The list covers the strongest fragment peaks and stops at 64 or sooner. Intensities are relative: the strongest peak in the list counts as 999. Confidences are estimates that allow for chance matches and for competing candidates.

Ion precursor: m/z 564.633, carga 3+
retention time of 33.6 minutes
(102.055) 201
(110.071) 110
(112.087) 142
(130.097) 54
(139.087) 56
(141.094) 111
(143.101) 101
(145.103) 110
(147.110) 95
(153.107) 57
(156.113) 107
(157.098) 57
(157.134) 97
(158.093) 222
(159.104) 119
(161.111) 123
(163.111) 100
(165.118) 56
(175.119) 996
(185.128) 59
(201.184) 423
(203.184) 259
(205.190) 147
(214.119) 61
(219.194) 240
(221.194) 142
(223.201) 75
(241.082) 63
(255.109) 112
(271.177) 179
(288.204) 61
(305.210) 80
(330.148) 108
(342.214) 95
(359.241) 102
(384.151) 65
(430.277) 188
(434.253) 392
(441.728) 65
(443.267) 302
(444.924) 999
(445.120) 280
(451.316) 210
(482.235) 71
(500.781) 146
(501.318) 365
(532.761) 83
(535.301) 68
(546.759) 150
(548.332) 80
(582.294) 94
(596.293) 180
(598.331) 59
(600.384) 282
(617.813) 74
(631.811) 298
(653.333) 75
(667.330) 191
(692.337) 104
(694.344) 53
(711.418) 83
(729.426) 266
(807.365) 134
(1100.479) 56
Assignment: [iTRAQ8plex]-EEEDREVAAAIR
Certainty: 0.99
Other candidates: none in contention
Mods: an iTRAQ 8-plex tag on the N-terminus
Bond coverage: 10 of 11
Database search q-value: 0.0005
From protein: RING-type E3 ubiquitin transferase (Zfp598, D3ZR64)
Measured neutral mass: 1690.877 Da
Residues the ladder does not order: none
Peaks accounted for: Imm-E = 102.055 | Imm-R-NH3 = 112.087 | int. AI-CO = 157.134 | y1-NH3 = 158.093 | y1 = 175.119 | int. AI = 185.128 | int. AAA = 214.119 | y2-NH3 = 271.177 | y2 = 288.204 | intact tag = 305.210 | y3-NH3 = 342.214 | y3 = 359.241 | y4 = 430.277 | b1 = 434.253 | y8²⁺ = 443.267 | b5²⁺ = 482.235 | y9²⁺ = 500.781 | y5 = 501.318 | a2 = 535.301 | b6²⁺ = 546.759 | b7²⁺ = 596.293 | y6 = 600.384 | b8²⁺ = 631.811 | b9²⁺ = 667.330 | b3 = 692.337 | y7-H2O = 711.418 | y7 = 729.426 | b4 = 807.365

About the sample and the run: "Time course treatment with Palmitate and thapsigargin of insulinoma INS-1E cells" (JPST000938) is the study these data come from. The sample was taken from Rattus rattus. Sample details: material: INS-1E insulinoma cells; strain: INS-1E. Digest: trypsin. How were the spectra acquired? On LTQ Orbitrap Velos, using HCD.